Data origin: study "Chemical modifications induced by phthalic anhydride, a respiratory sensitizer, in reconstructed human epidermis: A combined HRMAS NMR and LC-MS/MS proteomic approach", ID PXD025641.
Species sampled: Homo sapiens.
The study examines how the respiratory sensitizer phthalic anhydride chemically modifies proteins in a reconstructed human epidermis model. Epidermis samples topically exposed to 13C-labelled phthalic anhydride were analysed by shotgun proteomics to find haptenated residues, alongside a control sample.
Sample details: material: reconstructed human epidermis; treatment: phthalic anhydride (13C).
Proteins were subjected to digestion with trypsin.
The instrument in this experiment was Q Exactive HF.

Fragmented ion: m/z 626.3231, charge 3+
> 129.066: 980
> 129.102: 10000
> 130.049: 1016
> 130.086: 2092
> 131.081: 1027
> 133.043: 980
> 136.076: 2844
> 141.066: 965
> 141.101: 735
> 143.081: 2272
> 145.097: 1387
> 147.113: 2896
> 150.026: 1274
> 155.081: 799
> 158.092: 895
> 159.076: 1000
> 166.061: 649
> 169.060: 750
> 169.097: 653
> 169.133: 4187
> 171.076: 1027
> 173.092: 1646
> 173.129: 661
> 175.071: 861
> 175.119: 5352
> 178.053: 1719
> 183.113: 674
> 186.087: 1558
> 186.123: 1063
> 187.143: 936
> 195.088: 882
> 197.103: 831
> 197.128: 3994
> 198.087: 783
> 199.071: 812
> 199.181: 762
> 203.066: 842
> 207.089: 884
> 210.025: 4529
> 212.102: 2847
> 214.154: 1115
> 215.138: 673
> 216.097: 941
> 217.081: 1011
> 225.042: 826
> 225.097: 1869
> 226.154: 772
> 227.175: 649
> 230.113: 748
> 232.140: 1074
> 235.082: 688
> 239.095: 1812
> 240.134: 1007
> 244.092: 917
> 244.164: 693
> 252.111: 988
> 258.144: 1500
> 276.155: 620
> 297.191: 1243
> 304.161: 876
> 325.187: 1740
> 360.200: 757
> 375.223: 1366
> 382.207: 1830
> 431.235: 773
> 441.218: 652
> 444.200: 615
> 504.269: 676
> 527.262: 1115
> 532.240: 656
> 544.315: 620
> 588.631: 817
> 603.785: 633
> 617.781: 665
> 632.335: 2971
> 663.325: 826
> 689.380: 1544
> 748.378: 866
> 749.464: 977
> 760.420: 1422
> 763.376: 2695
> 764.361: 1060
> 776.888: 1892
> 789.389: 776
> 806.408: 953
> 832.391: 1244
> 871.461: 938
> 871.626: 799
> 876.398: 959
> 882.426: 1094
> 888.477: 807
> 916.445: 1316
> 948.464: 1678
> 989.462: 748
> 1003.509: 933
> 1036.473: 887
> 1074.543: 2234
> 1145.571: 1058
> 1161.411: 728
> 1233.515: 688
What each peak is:
- y1, 147.113
- y2, 276.155
- y3, 375.223
- y4, 504.269
- y6, 689.380
- y7, 760.420
- y8, 888.477
- y9, 1003.509
- y10, 1074.543
- y11, 1145.571
- y14^2, 748.378
- y15^2, 776.888
- b2, 197.128
- b3, 325.187
- b4, 382.207
- y1-18, 129.102
- y1-17, 130.086
- y2-18, 258.144
- y8-17, 871.461
- a2, 169.133
- a3, 297.191
Match: (+26.02)-LGQGVNHAADQAGKEVEK
ID confidence: 90%
Monoisotopic mass: 1875.9439 Da
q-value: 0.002
Protein's organism: Homo sapiens
Order not shown by the fragments: L1-G2, V5-H7, G13-K14